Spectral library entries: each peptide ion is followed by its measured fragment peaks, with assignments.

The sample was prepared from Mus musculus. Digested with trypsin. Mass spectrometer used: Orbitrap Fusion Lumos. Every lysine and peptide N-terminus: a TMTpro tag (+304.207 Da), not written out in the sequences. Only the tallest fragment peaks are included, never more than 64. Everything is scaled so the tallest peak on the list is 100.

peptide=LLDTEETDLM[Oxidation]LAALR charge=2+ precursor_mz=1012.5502
110.071 = 4%
115.530 = 2%
116.899 = 2%
119.989 = 2%
120.080 = 3%
146.748 = 3%
161.638 = 3%
169.562 = 3%
175.119 = 18% [y1]
219.003 = 4%
230.170 = 10%
247.102 = 3%
267.226 = 4%
271.175 = 4% [y2-NH3]
290.146 = 4%
305.214 = 20% [intact tag]
315.669 = 4%
336.088 = 4%
357.226 = 5%
390.304 = 15% [a1]
418.299 = 42% [b1]
430.277 = 5% [y4]
481.120 = 4%
519.221 = 6%
531.382 = 16% [b2]
544.793 = 7%
548.374 = 5%
576.216 = 5%
639.446 = 4%
646.410 = 29% [b3]
739.483 = 38% [y7-CH4SO]
747.454 = 8% [b4]
794.838 = 4%
794.919 = 4%
796.432 = 5%
803.480 = 7% [y7]
816.255 = 4%
854.511 = 4% [y8-CH4SO]
876.500 = 11% [b5]
919.539 = 7%
955.561 = 10% [y9-CH4SO]
972.050 = 5%
1005.541 = 12% [b6]
1084.597 = 5% [y10-CH4SO]
1213.658 = 7%
1221.617 = 17% [b8]
1309.481 = 4%
1314.689 = 47% [y12-CH4SO]
1378.690 = 4% [y12]
1429.716 = 16% [y13-CH4SO]
1542.802 = 19% [y14-CH4SO]
1655.886 = 5%
1782.928 = 4%
1784.912 = 4%
1787.950 = 8%
1798.959 = 17%
1852.931 = 5%
1863.951 = 5%
1867.980 = 6%
1868.953 = 6%
1890.014 = 10%
1922.613 = 4%
1960.095 = 100%
How sure: secure, 99%

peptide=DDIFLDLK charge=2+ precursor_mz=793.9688
110.071 = 21%
120.081 = 14% [imm(F)]
136.076 = 14%
149.209 = 7%
149.221 = 8%
155.081 = 13%
173.150 = 7%
181.097 = 7%
212.102 = 9%
226.118 = 11%
230.170 = 36%
232.176 = 8%
243.145 = 10%
245.096 = 7%
294.181 = 7%
302.150 = 7%
305.214 = 28% [intact tag]
312.191 = 8%
323.226 = 18%
354.178 = 16%
388.289 = 10%
390.303 = 11%
418.299 = 28%
420.242 = 38% [b1]
451.320 = 76% [y1]
468.542 = 8%
495.304 = 10%
531.383 = 8%
534.267 = 7%
535.269 = 100% [b2]
538.352 = 17%
564.404 = 80% [y2]
614.420 = 8%
632.430 = 10%
633.362 = 8%
636.373 = 9%
648.352 = 45% [b3]
655.284 = 15%
670.409 = 7%
679.430 = 40% [y3]
742.946 = 8%
749.459 = 10%
754.356 = 20%
754.450 = 9%
760.524 = 7%
767.426 = 11%
809.507 = 13%
860.520 = 8%
867.437 = 15%
877.510 = 8%
908.506 = 19% [b5]
922.587 = 12%
924.519 = 8%
939.583 = 17% [y5]
999.621 = 8%
1023.533 = 93% [b6]
1052.669 = 13% [y6]
1136.622 = 14% [b7]
1282.727 = 7%
1357.767 = 11%
1413.788 = 9%
1425.794 = 13%
1426.793 = 32%
1429.802 = 32%
How sure: secure, 99%

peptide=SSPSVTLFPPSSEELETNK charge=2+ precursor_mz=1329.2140
178.306 = 6%
196.808 = 4%
230.170 = 13%
233.179 = 12%
266.150 = 4%
282.143 = 4% [PPS internal]
305.214 = 29% [intact tag]
351.021 = 4%
364.251 = 6% [a1]
388.287 = 11%
392.246 = 43% [b1]
451.283 = 13% [a2]
451.319 = 30% [y1]
461.266 = 11% [b2-H2O]
479.278 = 59% [b2]
498.219 = 6% [PPSSE internal]
519.062 = 4%
565.362 = 21% [y2]
590.364 = 4%
627.260 = 12% [PPSSEE internal]
635.367 = 8% [a4]
645.352 = 7% [b4-H2O]
663.362 = 37% [b4]
665.537 = 4%
666.409 = 35% [y3]
712.351 = 4%
734.435 = 25% [a5]
740.345 = 8%
744.420 = 5% [b5-H2O]
762.430 = 48% [b5]
795.453 = 20% [y4]
819.457 = 5%
835.483 = 5% [a6]
845.469 = 16% [b6-H2O]
863.477 = 75% [b6]
869.387 = 15%
908.534 = 12% [y5]
932.535 = 9%
948.566 = 19% [a7]
952.424 = 7%
958.552 = 33% [b7-H2O]
975.565 = 5%
976.562 = 79% [b7]
1037.582 = 13% [y6]
1085.474 = 5%
1095.636 = 28% [a8]
1102.484 = 5%
1106.615 = 5%
1123.629 = 80% [b8]
1178.109 = 4%
1230.577 = 5%
1253.651 = 8% [y8]
1287.621 = 4%
1340.691 = 5% [y9]
1374.652 = 7%
1378.674 = 7%
1420.732 = 8%
1437.738 = 14% [y10]
1516.783 = 15% [y11-H2O]
1534.791 = 100% [y11]
1536.025 = 6%
1681.862 = 5% [y12]
1682.859 = 16%
1896.979 = 6%
How sure: secure, 99%